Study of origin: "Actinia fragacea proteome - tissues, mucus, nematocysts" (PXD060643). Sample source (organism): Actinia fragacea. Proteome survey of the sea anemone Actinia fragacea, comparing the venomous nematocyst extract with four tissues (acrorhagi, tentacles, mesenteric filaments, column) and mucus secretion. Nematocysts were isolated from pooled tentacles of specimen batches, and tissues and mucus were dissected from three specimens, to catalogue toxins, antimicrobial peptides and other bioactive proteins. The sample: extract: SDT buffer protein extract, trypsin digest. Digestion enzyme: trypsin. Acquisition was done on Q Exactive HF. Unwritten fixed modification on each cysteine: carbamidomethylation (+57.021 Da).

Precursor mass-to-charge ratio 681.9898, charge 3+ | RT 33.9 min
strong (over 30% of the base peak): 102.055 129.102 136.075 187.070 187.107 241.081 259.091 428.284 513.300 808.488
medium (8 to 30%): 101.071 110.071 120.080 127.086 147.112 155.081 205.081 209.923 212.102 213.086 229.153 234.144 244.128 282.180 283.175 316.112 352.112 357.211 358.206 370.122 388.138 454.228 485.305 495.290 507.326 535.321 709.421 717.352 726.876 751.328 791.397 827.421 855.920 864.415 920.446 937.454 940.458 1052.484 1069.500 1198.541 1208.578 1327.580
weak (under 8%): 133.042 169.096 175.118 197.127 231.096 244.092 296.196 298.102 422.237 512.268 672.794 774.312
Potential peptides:
  KLDGVPVVKEEEEEEEEG: fairly high, 90%
Modified residues: none
Monoisotopic mass: 2042.9532 Da
Precursor error: -2.7 ppm
Intensity explained: 35%
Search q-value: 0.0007
Protein: Dynein axonemal light chain 1 (LOC116297538, A0A6P8I1M7)
Residues: 175-192
Labelled peaks: y2 +EG 205.08; b3 +KLD 357.21; b5 +GV 513.30; b7 +PV 709.42; b8 +V 808.49; b13^2+ 726.88; b14^2+ +E 791.40; b15^2+ +E 855.92; b16^2+ +E 920.45; y2-H2O 187.07; y3-H2O 316.11; b5-H2O 495.29; a5 485.31; internal-VPV 296.20; immonium E 102.06